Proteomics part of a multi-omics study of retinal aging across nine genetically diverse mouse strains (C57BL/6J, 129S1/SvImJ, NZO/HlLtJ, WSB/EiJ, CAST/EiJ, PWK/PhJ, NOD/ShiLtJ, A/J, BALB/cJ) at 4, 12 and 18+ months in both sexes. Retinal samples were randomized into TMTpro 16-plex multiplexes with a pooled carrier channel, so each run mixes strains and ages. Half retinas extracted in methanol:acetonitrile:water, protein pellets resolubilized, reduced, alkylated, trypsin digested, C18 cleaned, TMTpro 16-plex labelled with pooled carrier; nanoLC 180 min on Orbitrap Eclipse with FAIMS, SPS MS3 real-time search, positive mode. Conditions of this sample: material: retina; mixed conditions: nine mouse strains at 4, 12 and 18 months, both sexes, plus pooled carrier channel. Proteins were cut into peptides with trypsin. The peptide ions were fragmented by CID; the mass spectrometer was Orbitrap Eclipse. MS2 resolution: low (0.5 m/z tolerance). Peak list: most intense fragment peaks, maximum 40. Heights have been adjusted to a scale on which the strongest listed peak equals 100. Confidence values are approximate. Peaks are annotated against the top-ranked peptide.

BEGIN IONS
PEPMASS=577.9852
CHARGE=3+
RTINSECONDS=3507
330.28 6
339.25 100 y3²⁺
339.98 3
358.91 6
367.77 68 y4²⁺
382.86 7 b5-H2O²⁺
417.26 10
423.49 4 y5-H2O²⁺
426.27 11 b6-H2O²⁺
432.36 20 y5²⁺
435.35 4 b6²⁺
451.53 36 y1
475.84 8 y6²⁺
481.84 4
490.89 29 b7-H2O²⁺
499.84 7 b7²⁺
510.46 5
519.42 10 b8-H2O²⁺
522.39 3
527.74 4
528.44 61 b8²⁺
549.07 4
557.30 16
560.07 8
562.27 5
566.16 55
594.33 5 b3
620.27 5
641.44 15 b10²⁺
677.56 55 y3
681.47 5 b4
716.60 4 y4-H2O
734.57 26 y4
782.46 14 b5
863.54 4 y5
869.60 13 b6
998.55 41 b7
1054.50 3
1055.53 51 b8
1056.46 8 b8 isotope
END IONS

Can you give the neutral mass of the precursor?
Computed: 1730.934 Da. Method: (m/z − 1.00728) × 3.

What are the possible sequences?
[TMTpro]-AFASTSEGPEK[TMTpro]
Assignment confidence: 99%

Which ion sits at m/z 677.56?
m/z 677.56, ion y3, the last 3 residues (PEK), charge 1+.

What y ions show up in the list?
y1, y3, y4, y5 and y6.